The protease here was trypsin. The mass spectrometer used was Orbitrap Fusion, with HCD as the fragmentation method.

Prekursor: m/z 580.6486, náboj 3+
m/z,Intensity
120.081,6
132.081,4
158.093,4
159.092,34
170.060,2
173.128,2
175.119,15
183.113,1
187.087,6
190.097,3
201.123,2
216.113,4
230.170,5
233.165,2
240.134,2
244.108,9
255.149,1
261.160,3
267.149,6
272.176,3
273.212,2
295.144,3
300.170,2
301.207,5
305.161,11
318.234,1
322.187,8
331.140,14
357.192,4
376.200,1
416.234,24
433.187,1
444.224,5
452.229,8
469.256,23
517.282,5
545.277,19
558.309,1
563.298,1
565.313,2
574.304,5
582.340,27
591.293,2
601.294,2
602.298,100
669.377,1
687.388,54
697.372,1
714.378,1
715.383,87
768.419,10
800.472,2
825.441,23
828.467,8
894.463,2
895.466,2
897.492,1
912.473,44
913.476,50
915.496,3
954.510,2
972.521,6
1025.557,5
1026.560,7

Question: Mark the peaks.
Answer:
  120.081 F immonium
  158.093 y1-NH3
  159.092 W immonium
  173.128 IS-CO internal
  175.119 y1
  183.113 IS-H2O internal
  201.123 IS internal
  216.113 GW-CO internal
  230.170 cleaved tag
  233.165 LF-CO internal
  244.108 GW internal
  261.160 LF internal
  267.149 FF-CO internal
  272.176 WL-CO internal
  273.212 a1
  295.144 FF internal
  300.170 WL internal
  301.207 b1
  305.161 y2-NH3
  322.187 y2
  331.140 SGW internal
  357.192 GWL internal
  376.200 y5-NH3++
  416.234 b2
  444.224 ISGW internal
  452.229 y3-NH3
  469.256 y3
  517.282 a3
  545.277 b3
  565.313 y4-NH3
  574.304 a4
  582.340 y4
  602.298 b4
  687.388 a5
  697.372 b5-H2O
  715.383 b5
  768.419 y5
  800.472 a6
  825.441 y6
  828.467 b6
  894.463 y7-H2O
  895.466 y7-H2O isotope
  897.492 b7-H2O
  912.473 y7
  913.476 y7 isotope
  915.496 b7
  954.510 b8-H2O
  972.521 b8
  1025.557 y8

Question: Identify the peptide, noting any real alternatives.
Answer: [+229.1629]-ADEGLISGWLFFR
Confidence: 99%
Next best: none found

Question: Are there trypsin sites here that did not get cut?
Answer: There are none.

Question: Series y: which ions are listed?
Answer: y1, y2, y3, y4, y5, y6, y7 and y8.